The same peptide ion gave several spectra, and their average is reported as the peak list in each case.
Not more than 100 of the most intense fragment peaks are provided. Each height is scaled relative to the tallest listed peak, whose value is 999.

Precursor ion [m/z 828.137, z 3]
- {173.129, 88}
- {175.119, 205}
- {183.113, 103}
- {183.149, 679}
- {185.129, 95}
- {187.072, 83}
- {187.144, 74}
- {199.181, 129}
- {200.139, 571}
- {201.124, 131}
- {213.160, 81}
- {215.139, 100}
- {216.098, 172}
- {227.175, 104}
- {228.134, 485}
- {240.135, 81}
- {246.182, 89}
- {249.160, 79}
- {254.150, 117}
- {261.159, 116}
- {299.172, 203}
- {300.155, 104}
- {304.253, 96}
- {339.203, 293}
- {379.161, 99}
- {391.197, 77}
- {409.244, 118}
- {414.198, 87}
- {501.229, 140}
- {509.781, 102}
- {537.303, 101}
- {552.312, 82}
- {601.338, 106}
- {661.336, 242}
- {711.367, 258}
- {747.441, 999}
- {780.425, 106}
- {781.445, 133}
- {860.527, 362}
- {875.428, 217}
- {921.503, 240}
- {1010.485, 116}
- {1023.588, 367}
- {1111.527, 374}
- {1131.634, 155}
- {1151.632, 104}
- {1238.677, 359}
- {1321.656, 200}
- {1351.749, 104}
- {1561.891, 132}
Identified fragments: {"246.182": "y2 +VK", "409.244": "y3 +Y", "537.303": "y4 +Q", "747.441": "y6 +PL", "860.527": "y7 +L", "1023.588": "y8 +Y", "1238.677": "y10 +SQ", "1351.749": "y11 +I", "1561.891": "y13 +PL", "781.445": "y13^2+", "228.134": "b2 +NL", "299.172": "b3 +A", "414.198": "b4 +D", "501.229": "b5 +S", "711.367": "b7 +PI", "921.503": "b9 +PL", "1131.634": "b11 +PL", "200.139": "a2", "173.129": "IS-CO internal", "183.113": "IS-H2O internal", "185.129": "LA internal", "187.072": "AD internal", "199.181": "LI-CO internal", "201.124": "IS internal", "216.098": "SQ internal", "227.175": "LI internal", "300.155": "LAD internal", "339.203": "PLQ internal", "379.161": "SQY internal", "391.197": "QYV internal", "601.338": "PLQYV internal"}
Candidate peptides:
- NLADSPIPLPLISQYLPLQYVK	99%
Mods: none; Calculated monoisotopic mass: 2481.3883 Da; Backbone bonds with an ion: 14 of 21; Stretches of unproven order: N1-L2, P6-I7, P8-L9, P10-L11, S13-Q14, P17-L18, V21-K22

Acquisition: The sample was obtained from Escherichia coli. Acquired with HCD fragmentation.